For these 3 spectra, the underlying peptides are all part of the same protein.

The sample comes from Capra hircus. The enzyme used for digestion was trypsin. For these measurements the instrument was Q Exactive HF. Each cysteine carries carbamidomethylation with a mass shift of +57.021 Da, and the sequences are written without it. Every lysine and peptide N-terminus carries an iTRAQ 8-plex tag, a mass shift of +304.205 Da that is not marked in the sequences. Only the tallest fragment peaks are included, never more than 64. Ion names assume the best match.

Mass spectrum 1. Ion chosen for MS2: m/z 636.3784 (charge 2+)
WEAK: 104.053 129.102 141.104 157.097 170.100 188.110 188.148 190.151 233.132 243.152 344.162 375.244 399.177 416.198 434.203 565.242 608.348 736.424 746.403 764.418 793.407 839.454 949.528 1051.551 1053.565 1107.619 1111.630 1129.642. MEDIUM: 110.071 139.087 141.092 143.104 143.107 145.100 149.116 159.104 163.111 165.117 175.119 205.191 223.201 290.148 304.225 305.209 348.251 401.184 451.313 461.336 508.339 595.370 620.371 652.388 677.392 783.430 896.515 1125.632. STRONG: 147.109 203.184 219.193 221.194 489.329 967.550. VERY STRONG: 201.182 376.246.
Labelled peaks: 376.246 (b1), 489.329 (b2), 783.430 (y5), 451.313 (y1), 305.209 (whole tag), 652.388 (y4), 620.371 (b3), 461.336 (a2), 896.515 (y6), 348.251 (a1), 508.339 (y2), 677.392 (b4), 595.370 (y3), 764.418 (b5), 746.403 (b5-H2O), 104.053 (immonium M), 736.424 (a5)
Hits:
#1 AIMGSGK (firm, 99%)

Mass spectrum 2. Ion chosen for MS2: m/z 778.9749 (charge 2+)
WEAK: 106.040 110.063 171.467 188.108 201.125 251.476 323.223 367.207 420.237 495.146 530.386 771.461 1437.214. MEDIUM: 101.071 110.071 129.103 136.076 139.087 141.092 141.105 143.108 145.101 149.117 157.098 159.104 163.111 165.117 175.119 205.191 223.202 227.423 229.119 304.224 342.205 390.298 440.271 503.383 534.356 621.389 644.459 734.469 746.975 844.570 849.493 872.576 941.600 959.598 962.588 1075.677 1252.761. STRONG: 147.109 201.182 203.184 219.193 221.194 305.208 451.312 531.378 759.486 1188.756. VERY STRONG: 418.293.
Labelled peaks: 418.293 (b1), 759.486 (b4), 531.378 (b2), 305.208 (whole tag), 451.312 (y1), 734.469 (y4-CH4SO), 644.459 (b3), 746.975 (precursor-CH4SO++), 390.298 (a1), 872.576 (b5), 959.598 (b6), 503.383 (a2), 849.493 (y5-CH4SO), 941.600 (b6-H2O), 844.570 (a5)
Hits:
#1 LILDLSM[Oxidation]K (firm, 99%)

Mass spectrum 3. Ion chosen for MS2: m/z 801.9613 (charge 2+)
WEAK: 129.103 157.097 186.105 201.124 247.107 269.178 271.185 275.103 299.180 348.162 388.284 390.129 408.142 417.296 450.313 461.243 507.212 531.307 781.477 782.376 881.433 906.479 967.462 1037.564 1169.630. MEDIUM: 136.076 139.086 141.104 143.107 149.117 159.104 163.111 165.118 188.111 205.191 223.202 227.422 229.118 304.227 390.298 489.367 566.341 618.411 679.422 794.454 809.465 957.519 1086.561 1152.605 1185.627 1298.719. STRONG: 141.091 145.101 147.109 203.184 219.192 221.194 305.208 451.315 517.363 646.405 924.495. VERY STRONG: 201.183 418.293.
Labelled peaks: 418.293 (b1), 451.315 (y1), 924.495 (b5), 517.363 (b2), 646.405 (b3), 390.298 (a1), 679.422 (y3), 566.341 (y2), 1152.605 (b7), 489.367 (a2), 229.118 (internal-VE), 1185.627 (y7), 809.465 (b4), 1086.561 (y6), 957.519 (y5), 136.076 (immonium Y), 618.411 (a3), 794.454 (y4), 201.124 (internal-VE-CO), 390.129 (internal-EYD-H2O), 781.477 (a4), 408.142 (internal-EYD), 1037.564 (b6), 906.479 (b5-H2O)
Hits:
#1 LVEYDIDK (firm, 99%)

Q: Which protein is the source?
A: Spermine synthase (SMS, A0A452DU00).

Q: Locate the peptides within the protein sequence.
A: LVEYDIDK (124-131), AIMGSGK (173-179), LILDLSMK (284-291).

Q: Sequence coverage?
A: 23 of 349 residues; coverage 7%.